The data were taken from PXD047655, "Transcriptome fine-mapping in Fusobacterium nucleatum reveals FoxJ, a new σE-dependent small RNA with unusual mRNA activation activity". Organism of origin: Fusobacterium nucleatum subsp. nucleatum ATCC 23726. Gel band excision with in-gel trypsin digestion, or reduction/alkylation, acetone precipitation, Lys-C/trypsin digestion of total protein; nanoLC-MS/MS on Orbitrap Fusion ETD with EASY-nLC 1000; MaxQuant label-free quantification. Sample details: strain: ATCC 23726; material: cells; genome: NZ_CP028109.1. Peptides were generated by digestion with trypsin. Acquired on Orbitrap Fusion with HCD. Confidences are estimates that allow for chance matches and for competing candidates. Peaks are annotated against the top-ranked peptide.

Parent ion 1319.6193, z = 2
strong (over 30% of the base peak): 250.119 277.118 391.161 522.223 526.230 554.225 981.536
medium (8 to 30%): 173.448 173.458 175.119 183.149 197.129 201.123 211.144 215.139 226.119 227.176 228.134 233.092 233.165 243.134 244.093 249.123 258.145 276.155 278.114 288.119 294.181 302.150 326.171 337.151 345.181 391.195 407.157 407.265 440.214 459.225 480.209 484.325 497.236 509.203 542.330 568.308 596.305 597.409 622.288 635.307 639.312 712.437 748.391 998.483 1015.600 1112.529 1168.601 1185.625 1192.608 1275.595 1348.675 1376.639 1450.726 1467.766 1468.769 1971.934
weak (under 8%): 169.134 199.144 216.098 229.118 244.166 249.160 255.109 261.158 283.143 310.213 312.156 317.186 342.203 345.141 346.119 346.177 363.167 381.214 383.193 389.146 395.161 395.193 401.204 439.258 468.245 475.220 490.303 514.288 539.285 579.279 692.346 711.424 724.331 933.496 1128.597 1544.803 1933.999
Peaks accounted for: 276.155 y2 +EK; 522.223 y4 +MD; 635.307 y5 +I; 748.391 y6 +L; 998.483 y8 +SY; 1112.529 y9 +N; 1275.595 y10 +Y; 1376.639 y11 +T; 1971.934 y17; 277.118 b2 +FE; 391.161 b3 +N; 554.225 b4 +Y; 258.145 y2-H2O; 249.123 a2; 363.167 a3; 526.230 a4; 326.171 int PLD; 389.146 int ENY-H2O; 391.195 int NYI; 407.157 int ENY; 439.258 int IPLD; 440.214 int PLDN; 497.236 int PLDNG; 596.305 int PLDNGV
Candidate: FENYIPLDNGVTYNSYLIMDEK - near certain
Formula: C120H176N26O39S
Error: -2.6 ppm
Share of listed intensity explained: 37%
Bonds covered: 12 of 21
Measured neutral mass: 2637.224 Da